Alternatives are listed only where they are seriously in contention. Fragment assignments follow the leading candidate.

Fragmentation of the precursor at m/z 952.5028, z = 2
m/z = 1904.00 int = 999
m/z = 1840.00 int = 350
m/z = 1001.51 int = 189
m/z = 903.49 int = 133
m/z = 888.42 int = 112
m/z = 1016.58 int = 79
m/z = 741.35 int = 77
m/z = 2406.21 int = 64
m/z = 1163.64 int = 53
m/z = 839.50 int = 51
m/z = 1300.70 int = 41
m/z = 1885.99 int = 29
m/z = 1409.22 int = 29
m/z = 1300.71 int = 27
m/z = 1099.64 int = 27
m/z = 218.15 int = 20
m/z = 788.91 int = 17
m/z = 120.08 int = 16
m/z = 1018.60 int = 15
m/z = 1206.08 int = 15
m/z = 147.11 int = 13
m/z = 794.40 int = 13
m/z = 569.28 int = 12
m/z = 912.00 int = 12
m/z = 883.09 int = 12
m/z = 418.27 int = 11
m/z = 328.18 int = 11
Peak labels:
| m/z | ion |
|---|---|
| 147.11 | y1 +K |
| 218.15 | y2 +A |
| 418.27 | y4 +TV |
| 903.49 | y8 |
| 1016.58 | y9 +L |
| 1163.64 | y10 +F |
| 1300.70 | y11 +H |
| 788.91 | y13^2 +FE |
| 328.18 | b3 +VLD |
| 741.35 | b6 +FEH |
| 888.42 | b7 +F |
| 1001.51 | b8 +L |
| 794.40 | b13^2 |
| 839.50 | y8-CH4SO |
| 1099.64 | y10-CH4SO |
| 1904.00 | precursor |
| 120.08 | Imm-F |
Matches: {"VLDFEHFLPM[Oxidation]LQTVAK": "secure, 99%"}
Mods: oxidation on M10; Chemical formula: C89H138N20O24S; Calculated mass: 1902.9914 Da; Precursor mass error: -0.2 ppm; Share of listed intensity explained: 77%; Bonds covered: 9 of 15; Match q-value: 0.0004; From protein: Myosin light polypeptide 6 (Myl6, Q60605); Species: Mus musculus

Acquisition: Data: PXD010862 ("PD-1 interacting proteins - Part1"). Organism of origin: Mus musculus. The study identifies proteins interacting with the coinhibitory receptor PD-1 in primary mouse CD4+ effector T cells by affinity purification of endogenously Twin-Strep-tagged PD-1 followed by mass spectrometry. Cells from PD-1-OST knock-in mice and from wild-type control mice were left unstimulated or treated with pervanadate for 2, 5 or 15 min, in three independent biological replicates. The sample: material: CD4+ effector T cells; extract: Strep-Tactin affinity purification of PD-1 complexes. Digestion was done with trypsin. Acquisition instrument: Orbitrap Fusion Lumos. The peak lists were processed by MaxQuant, which moves fragments of known charge to their 1+ m/z.